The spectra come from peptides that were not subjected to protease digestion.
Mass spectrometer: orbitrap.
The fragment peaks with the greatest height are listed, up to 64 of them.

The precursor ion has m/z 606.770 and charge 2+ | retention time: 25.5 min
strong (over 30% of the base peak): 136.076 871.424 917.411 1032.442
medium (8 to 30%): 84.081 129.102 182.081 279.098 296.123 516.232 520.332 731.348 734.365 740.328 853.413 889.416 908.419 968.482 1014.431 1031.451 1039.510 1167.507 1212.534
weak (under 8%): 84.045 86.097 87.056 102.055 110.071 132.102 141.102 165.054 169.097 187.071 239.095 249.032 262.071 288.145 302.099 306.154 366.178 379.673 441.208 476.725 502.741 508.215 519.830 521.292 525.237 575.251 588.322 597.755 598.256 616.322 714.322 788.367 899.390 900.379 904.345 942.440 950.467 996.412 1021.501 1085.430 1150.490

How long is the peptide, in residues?
Length: 10 residues.

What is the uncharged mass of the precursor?
1211.525 Da, where the mass equals 2 times (m/z − 1.00728).

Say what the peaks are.
917.411 is b8, 136.076 is immonium Y, 1014.431 is b9-NH3, 1212.534 is parent, 84.081 is immonium K-NH3, 889.416 is a8, 731.348 is b6, 182.081 is y1, 1031.451 is b9, 279.098 is y2-NH3, 296.123 is y2, 516.232 is b9^2, 598.256 is parent-NH3^2, 102.055 is immonium E, 87.056 is immonium N, 788.367 is b7, 900.379 is b8-NH3, 616.322 is b5, 84.045 is immonium E-H2O, 714.322 is b6-NH3, 302.099 is internal-EDG, 366.178 is b6^2

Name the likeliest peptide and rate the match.
KMRAEDGENY
Posterior probability: 99%
Alternative assignments: none found